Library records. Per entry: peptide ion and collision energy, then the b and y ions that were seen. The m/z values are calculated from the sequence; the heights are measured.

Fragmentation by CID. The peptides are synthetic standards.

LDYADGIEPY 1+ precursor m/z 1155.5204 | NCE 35
408.177 20 y3
521.261 10 y4
578.282 50 y5
635.267 50 b6
693.309 40 y6
748.351 310 b7
764.346 110 y7
877.394 999 b8
927.409 30 y8
974.447 100 b9

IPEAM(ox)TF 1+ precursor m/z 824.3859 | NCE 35
267.134 30 y2
340.187 200 b3
411.224 250 b4
414.169 120 y3
485.206 130 y4
558.259 919 b5
614.249 100 y5
659.307 999 b6
711.302 629 y6

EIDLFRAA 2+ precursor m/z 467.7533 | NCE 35
161.092 285 y2
243.134 190 b2
346.690 523 y6++
387.711 71 b6++
423.229 999 b7++
692.373 642 y6
774.414 166 b6
845.452 48 b7

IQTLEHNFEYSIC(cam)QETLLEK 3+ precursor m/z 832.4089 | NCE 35
276.155 70 y2
343.198 30 b3
366.711 30 y6++
389.239 160 y3
418.717 20 b7++
430.740 20 y7++
456.282 50 b4
492.251 20 b8++
502.324 200 y4
510.755 100 y8++
556.772 150 b9++
567.297 100 y9++
585.324 30 b5
603.371 240 y5
610.813 90 y10++
638.304 200 b10++
681.820 140 b11++
692.345 140 y11++
722.383 80 b6
732.414 300 y6
738.362 250 b12++
818.377 140 b13++
860.472 270 y7
882.406 90 b14++
887.422 40 y14++
946.928 140 b15++
955.951 20 y15++
983.495 80 b8
997.452 150 b16++
1020.503 999 y8
1053.994 220 b17++
1077.015 50 y17++
1110.536 260 b18++
1112.537 160 b9
1127.538 310 y18++
1133.587 150 y9
1175.057 390 b19++
1191.568 20 y19++
1220.619 140 y10
1275.600 110 b10
1362.632 60 b11
1383.682 70 y11
1475.717 80 b12

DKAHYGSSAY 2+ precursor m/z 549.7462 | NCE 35
182.081 170 y1
244.129 30 b2
253.118 90 y2
315.166 30 b3
336.659 20 b6++
340.150 30 y3
380.175 30 b7++
392.667 30 y7++
423.691 110 b8++
427.182 70 y4
428.185 10 y8++
452.225 350 b4
459.209 999 b9++
484.204 90 y5
492.233 190 y9++
615.289 260 b5
647.267 280 y6
672.310 60 b6
759.342 100 b7
784.326 90 y7
846.374 120 b8
855.363 180 y8
917.411 320 b9

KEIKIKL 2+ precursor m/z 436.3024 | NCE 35
132.102 41 y1
258.145 20 b2
260.197 102 y2
371.229 999 b3
372.255 61 y6++
373.281 61 y3
499.324 41 b4
501.376 82 y4
612.408 163 b5
614.460 285 y5
740.503 61 b6
743.503 469 y6

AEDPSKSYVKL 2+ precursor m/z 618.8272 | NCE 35
201.087 110 b2
260.197 200 y2
314.650 130 b6++
316.114 250 b3
358.167 20 b7++
359.265 70 y3
369.231 10 y6++
413.167 80 b4
439.698 20 b8++
461.274 699 y8++
489.232 70 b9++
500.199 50 b5
518.787 989 y9++
522.329 40 y4
553.280 420 b10++
583.309 190 y10++
609.361 999 y5
628.294 20 b6
715.326 50 b7
737.456 30 y6
824.488 30 y7
878.389 80 b8
921.540 450 y8
977.457 809 b9
1036.567 120 y9
1105.552 30 b10